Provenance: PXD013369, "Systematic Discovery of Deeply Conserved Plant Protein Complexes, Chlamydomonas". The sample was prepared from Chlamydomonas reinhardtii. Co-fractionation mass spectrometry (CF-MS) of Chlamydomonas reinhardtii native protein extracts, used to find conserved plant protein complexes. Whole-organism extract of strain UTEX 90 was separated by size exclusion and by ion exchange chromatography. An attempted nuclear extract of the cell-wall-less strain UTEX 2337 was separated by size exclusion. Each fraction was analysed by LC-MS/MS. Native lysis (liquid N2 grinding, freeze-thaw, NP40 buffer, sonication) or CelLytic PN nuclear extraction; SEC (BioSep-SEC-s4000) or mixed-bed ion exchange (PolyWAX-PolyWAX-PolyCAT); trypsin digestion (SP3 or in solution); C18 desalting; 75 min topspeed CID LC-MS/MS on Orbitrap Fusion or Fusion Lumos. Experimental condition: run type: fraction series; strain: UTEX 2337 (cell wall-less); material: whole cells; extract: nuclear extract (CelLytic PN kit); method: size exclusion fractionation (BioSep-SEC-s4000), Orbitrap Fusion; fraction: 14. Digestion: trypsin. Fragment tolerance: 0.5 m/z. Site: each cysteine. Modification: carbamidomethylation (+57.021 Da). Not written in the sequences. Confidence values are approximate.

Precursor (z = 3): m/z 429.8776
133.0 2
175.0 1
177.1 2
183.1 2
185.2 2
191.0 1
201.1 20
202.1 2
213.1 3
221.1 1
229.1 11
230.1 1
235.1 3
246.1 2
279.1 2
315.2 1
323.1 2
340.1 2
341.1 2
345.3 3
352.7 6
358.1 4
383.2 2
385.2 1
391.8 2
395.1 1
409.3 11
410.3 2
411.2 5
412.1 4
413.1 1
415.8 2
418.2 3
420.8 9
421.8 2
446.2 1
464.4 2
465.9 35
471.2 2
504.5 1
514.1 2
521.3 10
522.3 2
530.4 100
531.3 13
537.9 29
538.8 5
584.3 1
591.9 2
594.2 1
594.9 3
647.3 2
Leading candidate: DLELLM[+15.9949]MHNR
Confidence: 0.80
Also possible: DLELLMM[+15.9949]HNR 0.15
From protein: Uncharacterized protein (CHLRE_06g289550v5, A8J2G4) | Protein positions: 82-91 | Protein's organism: Chlamydomonas reinhardtii | Precursor neutral mass: 1286.611 Da
Assigned peaks, taking the likeliest candidate:
530.4 y(8)²⁺
465.9 y(7)²⁺
201.1 a(2)
229.1 b(2)
409.3 y(6)²⁺ or y(3)-NH3
521.3 y(8)-H2O²⁺
352.7 y(5)²⁺
358.1 b(3)
340.1 b(3)-H2O